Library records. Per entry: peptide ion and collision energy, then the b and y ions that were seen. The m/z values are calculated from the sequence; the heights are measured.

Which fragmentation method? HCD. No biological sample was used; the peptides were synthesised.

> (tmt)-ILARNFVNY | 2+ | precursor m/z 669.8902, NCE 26
182.081/0.090 = y1
296.124/0.380 = y2
342.242/0.090 = b4²⁺
343.254/0.430 = b1
399.263/0.170 = b5²⁺
456.338/0.180 = b2
472.798/0.160 = b6²⁺
522.332/0.420 = b7²⁺
527.375/0.100 = b3
579.353/1.000 = b8²⁺
683.477/0.100 = b4
883.442/0.170 = y7
944.588/0.060 = b6
996.526/0.550 = y8
1043.656/0.280 = b7

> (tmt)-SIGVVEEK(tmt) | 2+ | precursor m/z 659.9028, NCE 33
317.202/1.000 = b1
376.276/0.650 = y1
430.286/0.580 = b2
487.308/0.480 = b3
505.318/0.440 = y2
586.376/0.570 = b4
634.361/0.440 = y3
685.445/0.330 = b5
733.429/0.440 = y4
814.487/0.220 = b6
832.498/0.110 = y5
889.519/0.450 = y6
943.530/0.160 = b7
1002.603/0.190 = y7

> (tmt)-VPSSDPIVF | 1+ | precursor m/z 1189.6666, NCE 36
265.155/0.050 = y2
329.239/1.000 = b1
426.291/0.040 = b2
475.292/0.050 = y4
513.323/0.070 = b3
600.355/0.070 = b4
715.382/0.790 = b5
812.435/0.080 = b6
861.435/0.020 = y8
925.519/0.120 = b7
1024.588/0.040 = b8

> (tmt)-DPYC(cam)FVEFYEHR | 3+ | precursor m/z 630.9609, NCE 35
175.119/0.540 = y1
302.646/0.040 = y4²⁺
312.178/0.610 = y2
345.197/0.530 = b1
376.180/0.110 = y5²⁺
440.701/0.030 = y6²⁺
441.220/0.220 = y3
442.250/0.400 = b2
490.235/0.030 = y7²⁺
604.284/0.430 = y4
605.313/1.000 = b3
751.352/0.700 = y5
765.344/0.970 = b4
880.395/1.000 = y6
912.412/0.590 = b5
979.463/0.350 = y7
1011.481/0.080 = b6
1126.532/0.140 = y8
1140.523/0.080 = b7
1286.562/0.030 = y9
1287.592/0.040 = b8

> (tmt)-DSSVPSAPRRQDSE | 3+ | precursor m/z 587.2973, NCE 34
148.060/0.080 = y1
235.092/0.080 = y2
345.197/0.240 = b1
432.229/0.080 = b2
444.220/0.080 = y7²⁺
479.739/0.040 = y8²⁺
519.261/0.800 = b3
571.781/0.200 = y10²⁺
618.330/1.000 = b4
634.279/0.040 = y5
641.857/0.040 = b10²⁺
664.831/0.040 = y12²⁺
708.347/0.400 = y13²⁺
873.452/0.040 = b7

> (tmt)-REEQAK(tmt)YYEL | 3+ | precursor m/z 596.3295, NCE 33
132.102/0.300 = y1
193.639/0.100 = b1²⁺
258.161/0.300 = b2²⁺
261.145/0.150 = y2
322.682/1.000 = b3²⁺
386.271/0.050 = b1
386.711/0.350 = b4²⁺
422.230/0.100 = b5²⁺
424.208/0.100 = y3
572.316/0.050 = y7²⁺
600.859/0.500 = b6²⁺
644.357/0.100 = b3
682.390/0.350 = b7²⁺
763.922/0.250 = b8²⁺
828.443/0.250 = b9²⁺
944.529/0.050 = y5
1015.566/0.050 = y6
1143.625/0.100 = y7

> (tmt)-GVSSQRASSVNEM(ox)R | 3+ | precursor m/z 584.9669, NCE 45
175.119/1.000 = y1
287.192/0.333 = b1
322.154/0.133 = y2
386.260/0.560 = b2
422.746/0.253 = b6²⁺
458.264/0.053 = b7²⁺
473.292/0.640 = b3
501.780/0.120 = b8²⁺
545.296/0.547 = b9²⁺
560.324/0.507 = b4
565.240/0.027 = y4
594.830/0.240 = b10²⁺
651.852/0.680 = b11²⁺
688.383/0.347 = b5
716.373/0.253 = b12²⁺
1089.585/0.053 = b9

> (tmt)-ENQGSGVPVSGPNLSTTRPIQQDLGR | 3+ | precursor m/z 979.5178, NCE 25
175.119/0.111 = y1
345.224/1.000 = y3
359.213/0.148 = b1
473.256/0.074 = b2
601.314/0.111 = b3
658.336/0.037 = b4
745.368/0.074 = b5
802.389/0.074 = b6
876.971/0.037 = y16²⁺
901.458/0.481 = b7
920.487/0.074 = y17²⁺
926.505/0.111 = y8
1006.024/0.111 = b18²⁺
1018.548/0.407 = y19²⁺
1096.593/0.074 = y21²⁺
1097.579/0.111 = b9
1168.620/0.111 = y23²⁺
1184.611/0.037 = b10
1289.670/0.111 = y25²⁺
1296.664/0.556 = b23²⁺
1381.717/0.037 = b25²⁺

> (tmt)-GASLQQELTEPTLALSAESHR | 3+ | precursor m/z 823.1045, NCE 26
175.119/0.110 = y1
399.210/0.090 = y3
528.253/0.080 = y4
558.345/0.210 = b4
591.317/0.910 = y11²⁺
599.290/0.120 = y5
655.839/0.150 = y12²⁺
706.362/0.080 = y13²⁺
762.904/0.090 = y14²⁺
799.406/0.370 = y7
814.462/0.370 = b6
870.443/0.440 = y8
943.505/0.460 = b7
983.527/0.110 = y9
1056.589/0.210 = b8
1084.575/0.120 = y10
1157.636/0.110 = b9
1181.627/1.000 = y11
1286.679/0.400 = b10
1310.670/0.120 = y12
1411.718/0.210 = y13

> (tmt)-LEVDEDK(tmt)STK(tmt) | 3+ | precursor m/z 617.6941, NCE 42
343.254/0.440 = b1
376.276/0.520 = y1
461.310/1.000 = y4²⁺
472.297/0.660 = b2
477.323/0.240 = y2
518.824/0.100 = y5²⁺
564.355/0.400 = y3
571.365/0.160 = b3
583.345/0.380 = y6²⁺
640.859/0.100 = y7²⁺
644.363/0.070 = b7²⁺
686.392/0.550 = b4
690.393/0.150 = y8²⁺
738.403/0.060 = b9²⁺
754.914/0.220 = y9²⁺
815.435/0.110 = b5
930.462/0.430 = b6

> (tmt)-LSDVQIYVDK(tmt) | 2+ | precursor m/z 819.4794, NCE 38
343.254/0.310 = b1
376.276/1.000 = y1
430.286/0.130 = b2
491.303/0.260 = y2
545.313/0.990 = b3
547.326/0.020 = y7²⁺
590.371/0.180 = y3
644.382/0.260 = b4
753.434/0.290 = y4
772.440/0.530 = b5
866.518/0.120 = y5
885.524/0.240 = b6
994.577/0.070 = y6
1048.588/0.130 = b7
1093.646/0.100 = y7
1147.656/0.050 = b8
1208.672/0.030 = y8
1262.683/0.100 = b9
1295.704/0.060 = y9

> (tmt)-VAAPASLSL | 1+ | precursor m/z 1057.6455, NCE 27
219.134/0.010 = y2
329.239/0.200 = b1
400.276/0.290 = b2
471.313/1.000 = b3
568.366/0.030 = b4
587.340/0.270 = y6
639.403/0.180 = b5
658.377/0.080 = y7
726.435/0.240 = b6
729.414/0.040 = y8
839.519/0.370 = b7
926.551/0.230 = b8

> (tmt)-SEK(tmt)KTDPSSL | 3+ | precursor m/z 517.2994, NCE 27
132.102/0.090 = y1
219.134/0.200 = y2
306.166/0.010 = y3
403.219/0.230 = y4
466.302/0.110 = b4²⁺
516.826/0.140 = b5²⁺
518.246/0.020 = y5
574.340/1.000 = b6²⁺
622.866/0.040 = b7²⁺
666.382/0.450 = b8²⁺
709.898/0.240 = b9²⁺